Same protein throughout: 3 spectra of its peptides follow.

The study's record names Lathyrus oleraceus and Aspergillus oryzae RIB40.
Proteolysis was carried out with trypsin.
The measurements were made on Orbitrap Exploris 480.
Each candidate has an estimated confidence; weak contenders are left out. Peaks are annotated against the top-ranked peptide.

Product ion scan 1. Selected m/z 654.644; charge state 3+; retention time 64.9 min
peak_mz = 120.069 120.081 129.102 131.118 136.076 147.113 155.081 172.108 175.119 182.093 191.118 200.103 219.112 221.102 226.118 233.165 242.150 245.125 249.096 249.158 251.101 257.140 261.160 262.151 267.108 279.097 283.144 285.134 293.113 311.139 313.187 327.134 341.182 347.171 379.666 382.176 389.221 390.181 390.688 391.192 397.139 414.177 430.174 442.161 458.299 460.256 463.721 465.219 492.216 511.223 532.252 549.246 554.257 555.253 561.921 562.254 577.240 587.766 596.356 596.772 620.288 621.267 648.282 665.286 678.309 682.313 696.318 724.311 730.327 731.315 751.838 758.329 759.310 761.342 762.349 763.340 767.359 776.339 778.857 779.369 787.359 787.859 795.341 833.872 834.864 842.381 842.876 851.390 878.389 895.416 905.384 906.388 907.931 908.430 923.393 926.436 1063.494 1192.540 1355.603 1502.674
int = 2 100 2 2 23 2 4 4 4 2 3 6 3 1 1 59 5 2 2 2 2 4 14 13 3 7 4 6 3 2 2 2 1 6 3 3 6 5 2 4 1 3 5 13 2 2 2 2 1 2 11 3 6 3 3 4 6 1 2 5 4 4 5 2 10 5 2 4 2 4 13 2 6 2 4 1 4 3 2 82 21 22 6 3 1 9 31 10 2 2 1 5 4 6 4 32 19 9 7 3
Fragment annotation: 175.119 = y1 | 262.151 = y2 | 391.192 = y3 | 554.257 = y4 | 682.313 = y5 | 779.369 = y6 | 926.436 = y7 | 463.721 = y7++ | 1063.494 = y8 | 532.252 = y8++ | 1192.540 = y9 | 596.772 = y9++ | 1355.603 = y10 | 678.309 = y10++ | 1502.674 = y11 | 751.838 = y11++ | 787.359 = y12++ | 851.390 = y13++ | 907.931 = y14++ | 261.160 = b2 | 389.221 = b3 | 460.256 = b4 | 245.125 = y2-NH3 | 665.286 = y5-NH3 | 762.349 = y6-NH3 | 908.430 = y7-H2O | 587.766 = y9-H2O++ | 842.876 = y13-NH3++ | 696.318 = b11-NH3++ | 842.381 = b13-NH3++ | 233.165 = a2 | 172.108 = internal-QA-CO | 191.118 = internal-AF-CO | 200.103 = internal-QA | 219.112 = internal-AF | 226.118 = internal-PQ | 242.150 = internal-LQ | 249.096 = internal-EH-H2O | 257.140 = internal-HF-CO | 267.108 = internal-EH | 283.144 = internal-FY-CO | 285.134 = internal-HF | 293.113 = internal-YE | 311.139 = internal-FY | 313.187 = internal-LQA | 347.171 = internal-QAF | 382.176 = internal-AFY | 414.177 = internal-EHF | 430.174 = internal-YEH | 511.223 = internal-AFYE | 577.240 = internal-FYEH | 120.081 = imm. F | 136.076 = imm. Y | 787.859 = y12++ iso1
Top candidate: FLQAFYEHFPQYESR, very strong

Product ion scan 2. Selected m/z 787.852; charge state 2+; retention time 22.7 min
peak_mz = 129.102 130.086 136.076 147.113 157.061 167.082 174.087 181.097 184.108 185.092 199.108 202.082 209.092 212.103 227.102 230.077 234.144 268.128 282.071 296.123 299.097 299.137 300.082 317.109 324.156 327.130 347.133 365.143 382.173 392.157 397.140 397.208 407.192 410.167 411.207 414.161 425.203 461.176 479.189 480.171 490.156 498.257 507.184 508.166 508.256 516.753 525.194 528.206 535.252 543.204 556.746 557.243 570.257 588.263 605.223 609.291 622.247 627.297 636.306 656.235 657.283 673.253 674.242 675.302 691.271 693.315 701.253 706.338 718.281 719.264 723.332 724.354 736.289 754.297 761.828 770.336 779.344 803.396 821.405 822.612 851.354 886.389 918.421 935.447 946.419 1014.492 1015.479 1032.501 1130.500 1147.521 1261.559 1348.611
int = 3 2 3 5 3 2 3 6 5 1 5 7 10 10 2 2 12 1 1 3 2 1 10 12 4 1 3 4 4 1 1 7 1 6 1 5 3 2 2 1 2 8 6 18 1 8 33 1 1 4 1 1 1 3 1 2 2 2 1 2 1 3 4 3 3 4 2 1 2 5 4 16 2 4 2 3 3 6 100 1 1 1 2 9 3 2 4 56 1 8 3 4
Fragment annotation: 147.113 = y1 | 234.144 = y2 | 397.208 = y3 | 498.257 = y4 | 627.297 = y5 | 724.354 = y6 | 821.405 = y7 | 411.207 = y7++ | 935.447 = y8 | 1032.501 = y9 | 516.753 = y9++ | 1147.521 = y10 | 1261.559 = y11 | 1348.611 = y12 | 723.332 = y13++ | 227.102 = b2 | 543.204 = b5 | 754.297 = b7 | 851.354 = b8 | 129.102 = y1-H2O | 130.086 = y1-NH3 | 609.291 = y5-H2O | 706.338 = y6-H2O | 803.396 = y7-H2O | 918.421 = y8-NH3 | 1014.492 = y9-H2O | 1015.479 = y9-NH3 | 1130.500 = y10-NH3 | 209.092 = b2-H2O | 296.123 = b3-H2O | 410.167 = b4-H2O | 525.194 = b5-H2O | 622.247 = b6-H2O | 736.289 = b7-H2O | 199.108 = a2 | 779.344 = p-NH3++ | 167.082 = internal-PS-H2O | 174.087 = internal-SN-CO | 184.108 = internal-PN-CO | 185.092 = internal-PS | 202.082 = internal-SN | 212.103 = internal-PN | 230.077 = internal-ND | 299.097 = internal-SND-H2O | 299.137 = internal-PSN | 317.109 = internal-SND | 324.156 = internal-PPE | 327.130 = internal-NDP | 414.161 = internal-PSND | 425.203 = internal-PPET | 535.252 = internal-PNPPE | 588.263 = internal-PPETY | 675.302 = internal-PPETYS | 136.076 = imm. Y
Top candidate: EPSNDPNPPETYSK, very strong

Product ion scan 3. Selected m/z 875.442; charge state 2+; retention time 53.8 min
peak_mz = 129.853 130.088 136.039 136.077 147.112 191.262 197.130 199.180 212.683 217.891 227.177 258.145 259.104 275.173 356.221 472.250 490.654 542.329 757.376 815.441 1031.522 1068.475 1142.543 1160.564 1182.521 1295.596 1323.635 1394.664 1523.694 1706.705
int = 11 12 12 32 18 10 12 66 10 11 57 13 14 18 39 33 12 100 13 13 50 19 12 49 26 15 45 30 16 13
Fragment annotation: 147.112 = y1 | 275.173 = y2 | 542.329 = y5 | 815.441 = y7 | 1031.522 = y9 | 1160.564 = y10 | 1323.635 = y11 | 1394.664 = y12 | 1523.694 = y13 | 227.177 = b2 | 356.221 = b3 | 130.088 = y1-NH3 | 258.145 = y2-NH3 | 1142.543 = y10-H2O | 199.180 = a2 | 136.077 = imm. Y
Top candidate: LLEAYESEC(+57.02)LPAVQK, very strong

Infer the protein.
Carboxypeptidase (AO090012000706, Q2UC77, Aspergillus oryzae).

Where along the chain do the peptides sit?
FLQAFYEHFPQYESR (175-189), LLEAYESECLPAVQK (269-283), EPSNDPNPPETYSK (322-335).

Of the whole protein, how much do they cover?
9% coverage, from 44 of 478 residues.